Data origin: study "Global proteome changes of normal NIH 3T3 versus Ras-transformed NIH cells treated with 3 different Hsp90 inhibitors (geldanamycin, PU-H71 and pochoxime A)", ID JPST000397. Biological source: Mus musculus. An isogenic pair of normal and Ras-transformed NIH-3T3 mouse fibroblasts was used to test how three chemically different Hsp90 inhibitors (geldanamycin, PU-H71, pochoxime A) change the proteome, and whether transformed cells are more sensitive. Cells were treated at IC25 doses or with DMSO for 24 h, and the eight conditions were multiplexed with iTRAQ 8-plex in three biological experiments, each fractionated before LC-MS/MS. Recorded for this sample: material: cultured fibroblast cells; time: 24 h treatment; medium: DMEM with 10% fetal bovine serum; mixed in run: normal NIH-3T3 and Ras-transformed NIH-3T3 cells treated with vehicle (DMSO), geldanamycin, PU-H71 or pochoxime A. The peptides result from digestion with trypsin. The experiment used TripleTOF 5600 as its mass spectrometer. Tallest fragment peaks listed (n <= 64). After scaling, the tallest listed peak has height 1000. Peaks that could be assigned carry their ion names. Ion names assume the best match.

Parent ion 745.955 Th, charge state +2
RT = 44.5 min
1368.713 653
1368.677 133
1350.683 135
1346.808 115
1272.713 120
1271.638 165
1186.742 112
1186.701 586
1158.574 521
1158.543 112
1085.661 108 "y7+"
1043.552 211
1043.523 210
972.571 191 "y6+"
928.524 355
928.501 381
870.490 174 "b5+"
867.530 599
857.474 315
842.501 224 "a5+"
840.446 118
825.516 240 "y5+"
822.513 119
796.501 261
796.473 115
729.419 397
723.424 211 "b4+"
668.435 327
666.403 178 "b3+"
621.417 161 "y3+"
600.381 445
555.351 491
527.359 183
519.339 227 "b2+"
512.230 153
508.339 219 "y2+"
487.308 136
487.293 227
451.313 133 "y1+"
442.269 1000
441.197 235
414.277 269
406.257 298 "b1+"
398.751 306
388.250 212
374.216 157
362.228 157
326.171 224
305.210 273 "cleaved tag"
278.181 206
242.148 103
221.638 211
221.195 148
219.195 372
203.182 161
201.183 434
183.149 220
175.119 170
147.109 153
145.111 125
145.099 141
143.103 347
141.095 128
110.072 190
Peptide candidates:
- [iTRAQ8plex]-TLFGFLGK[iTRAQ8plex] - highly likely
Molecular formula: C58[13C]14H115N15[15N]2O16; Matched intensity: 16%; Bond coverage: 7 of 7; Observed mass: 1489.895 Da; Order taken from the database: none